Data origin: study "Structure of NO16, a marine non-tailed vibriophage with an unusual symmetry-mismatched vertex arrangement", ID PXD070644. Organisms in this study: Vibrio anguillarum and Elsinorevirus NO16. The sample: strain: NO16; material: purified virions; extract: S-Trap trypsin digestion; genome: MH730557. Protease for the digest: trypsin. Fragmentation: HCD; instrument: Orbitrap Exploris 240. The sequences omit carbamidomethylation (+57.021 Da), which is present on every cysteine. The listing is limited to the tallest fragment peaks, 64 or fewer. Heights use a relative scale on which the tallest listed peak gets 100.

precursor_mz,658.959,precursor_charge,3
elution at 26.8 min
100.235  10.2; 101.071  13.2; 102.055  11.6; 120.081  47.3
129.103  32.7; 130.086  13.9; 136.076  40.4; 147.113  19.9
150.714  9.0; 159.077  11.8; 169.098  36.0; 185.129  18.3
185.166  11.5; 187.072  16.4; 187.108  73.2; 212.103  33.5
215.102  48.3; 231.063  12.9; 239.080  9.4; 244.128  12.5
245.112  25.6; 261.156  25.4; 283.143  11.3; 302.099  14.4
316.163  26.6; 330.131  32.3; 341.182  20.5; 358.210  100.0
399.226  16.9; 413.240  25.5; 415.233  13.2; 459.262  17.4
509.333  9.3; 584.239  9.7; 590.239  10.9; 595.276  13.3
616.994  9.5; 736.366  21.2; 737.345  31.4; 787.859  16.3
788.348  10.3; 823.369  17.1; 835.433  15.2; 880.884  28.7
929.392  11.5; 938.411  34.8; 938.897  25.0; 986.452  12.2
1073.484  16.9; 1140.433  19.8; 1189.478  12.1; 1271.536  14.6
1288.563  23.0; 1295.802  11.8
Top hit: VDDATGQSQSEVYNTPNK plus a sodium ion in place of a proton (+21.982 Da), site not determined
Reliability: 0.90
Observed mass: 1973.855 Da
Peaks accounted for: 358.210 (y3), 187.108 (a2), 215.102 (b2), 136.076 (imm(Y)), 938.411 (y17 2+), 212.103 (internal-PN), 129.103 (y1-H2O), 330.131 (b3), 737.345 (y13 2+), 880.884 (y16 2+), 261.156 (y2), 1288.563 (y11), 736.366 (y6), 341.182 (y3-NH3), 147.113 (y1), 1140.433 (b11), 459.262 (y4), 823.369 (y15 2+), 1073.484 (y9), 187.072 (internal-DA), 787.859 (y14 2+), 835.433 (y7), 1271.536 (y11-NH3), 302.099 (internal-DDA), 130.086 (y1-NH3), 101.071 (imm(Q)), 231.063 (internal-DD), 244.128 (y2-NH3), 986.452 (y8), 159.077 (internal-TG), 929.392 (y17-H2O 2+)